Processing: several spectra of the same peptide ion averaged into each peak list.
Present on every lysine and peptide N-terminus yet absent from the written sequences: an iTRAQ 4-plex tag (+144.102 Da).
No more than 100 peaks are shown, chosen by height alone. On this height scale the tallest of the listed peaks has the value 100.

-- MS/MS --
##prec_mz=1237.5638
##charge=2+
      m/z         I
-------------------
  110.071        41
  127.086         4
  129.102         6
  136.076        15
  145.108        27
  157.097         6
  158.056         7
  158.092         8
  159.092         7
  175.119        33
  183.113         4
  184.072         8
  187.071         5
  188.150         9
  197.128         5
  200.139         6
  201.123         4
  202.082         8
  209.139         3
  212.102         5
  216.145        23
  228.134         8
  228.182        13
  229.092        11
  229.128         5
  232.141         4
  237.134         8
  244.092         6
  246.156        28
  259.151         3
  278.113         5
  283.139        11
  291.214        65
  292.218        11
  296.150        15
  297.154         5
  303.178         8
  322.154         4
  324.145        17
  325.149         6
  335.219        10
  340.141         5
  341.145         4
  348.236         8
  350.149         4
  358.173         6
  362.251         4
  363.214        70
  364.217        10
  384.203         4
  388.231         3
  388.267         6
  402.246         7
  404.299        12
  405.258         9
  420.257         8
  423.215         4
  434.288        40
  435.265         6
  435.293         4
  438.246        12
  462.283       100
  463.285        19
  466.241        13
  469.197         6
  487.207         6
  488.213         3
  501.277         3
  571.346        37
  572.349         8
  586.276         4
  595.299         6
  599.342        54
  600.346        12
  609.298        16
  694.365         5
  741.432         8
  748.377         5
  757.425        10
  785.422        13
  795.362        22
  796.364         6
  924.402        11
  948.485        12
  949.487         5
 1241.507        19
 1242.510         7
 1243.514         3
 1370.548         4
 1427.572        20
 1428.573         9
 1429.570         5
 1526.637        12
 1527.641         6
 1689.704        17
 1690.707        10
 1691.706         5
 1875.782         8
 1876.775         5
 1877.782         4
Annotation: 175.12 [y1] | 246.16 [y2] | 609.30 [y5] | 795.36 [y7] | 924.40 [y8] | 1241.51 [y11] | 1370.55 [y12] | 1427.57 [y13] | 1526.64 [y14] | 1689.70 [y15] | 1875.78 [y16] | 216.15 [b1] | 363.21 [b2] | 462.28 [b3] | 599.34 [b4] | 785.42 [b5] | 948.49 [b6] | 158.09 [y1-NH3] | 229.13 [y2-NH3] | 358.17 [y3-NH3] | 188.15 [a1] | 335.22 [a2] | 434.29 [a3] | 571.35 [a4] | 757.43 [a5] | 129.10 [int(VG-CO)] | 157.10 [int(VG)] | 187.07 [int(GE)] | 209.14 [int(VH-CO)] | 237.13 [int(VH)] | 244.09 [int(GEG)] | 296.15 [int(HW-CO)] | 322.15 [int(WY-CO)] | 324.15 [int(HW)] | 350.15 [int(WY)] | 384.20 [int(FVH)] | 423.22 [int(VHW)] | 487.21 [int(HWY)] | 586.28 [int(VHWY)] | 110.07 [H immonium] | 136.08 [Y immonium] | 159.09 [W immonium] | 145.11 [tag ion] | 297.15 [int(HW-CO) iso1] | 325.15 [int(HW) iso1] | 364.22 [b2 iso1] | 435.29 [a3 iso1] | 463.29 [b3 iso1] | 488.21 [int(HWY) iso1] | 572.35 [a4 iso1] | 600.35 [b4 iso1] | 796.36 [y7 iso1] | 949.49 [b6 iso1] | 1242.51 [y11 iso1] | 1243.51 [y11 iso2] | 1428.57 [y13 iso1] | 1429.57 [y13 iso2] | 1527.64 [y14 iso1] | 1690.71 [y15 iso1] | 1691.71 [y15 iso2] | 1876.78 [y16 iso1] | 1877.78 [y16 iso2]
Proposed sequence: AFVHWYVGEGMEEGEFSEAR
Certainty: secure, 99%
Alternative assignments: none found
Mods: only the fixed ones
Formula: C109[13C]3H156N27[15N]O34S
Calculated monoisotopic mass: 2473.1130 Da
Explained intensity: 74%
Bonds covered: 14 of 19

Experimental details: Taxon: Plasmodium falciparum. The spectra were recorded with HCD fragmentation.